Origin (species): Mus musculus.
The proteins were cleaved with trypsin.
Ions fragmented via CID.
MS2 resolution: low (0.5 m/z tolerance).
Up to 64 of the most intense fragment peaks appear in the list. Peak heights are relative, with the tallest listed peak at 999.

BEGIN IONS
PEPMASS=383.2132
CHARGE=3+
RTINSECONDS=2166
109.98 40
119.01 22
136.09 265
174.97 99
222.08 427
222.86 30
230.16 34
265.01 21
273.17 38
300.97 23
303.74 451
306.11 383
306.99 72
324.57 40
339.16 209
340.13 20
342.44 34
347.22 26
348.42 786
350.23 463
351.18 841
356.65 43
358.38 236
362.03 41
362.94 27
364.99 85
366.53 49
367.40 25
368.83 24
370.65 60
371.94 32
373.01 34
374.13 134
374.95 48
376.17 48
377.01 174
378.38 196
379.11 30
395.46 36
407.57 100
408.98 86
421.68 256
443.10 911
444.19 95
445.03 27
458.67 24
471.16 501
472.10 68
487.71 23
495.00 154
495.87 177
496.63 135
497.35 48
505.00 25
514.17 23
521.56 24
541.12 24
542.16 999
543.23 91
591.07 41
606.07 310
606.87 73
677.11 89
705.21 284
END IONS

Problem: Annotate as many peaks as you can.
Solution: 174.97: y1, 306.11: y2, 443.10: y3, 222.08: y3(2+), 606.07: y4, 303.74: y4(2+), 677.11: y5, 339.16: y5(2+), 300.97: b1, 471.16: b3, 542.16: b4, 705.21: b5, 421.68: b6(2+), 273.17: a1, 109.98: imm H, 136.09: imm Y, 444.19: y3 isotope, 472.10: b3 isotope, 543.23: b4 isotope

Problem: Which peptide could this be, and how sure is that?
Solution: [TMT6plex]-AGLAYHMR (99%)

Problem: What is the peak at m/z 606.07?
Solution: The m/z 606.07 peak is y4, meaning the last 4 residues (YHMR), charge 1+.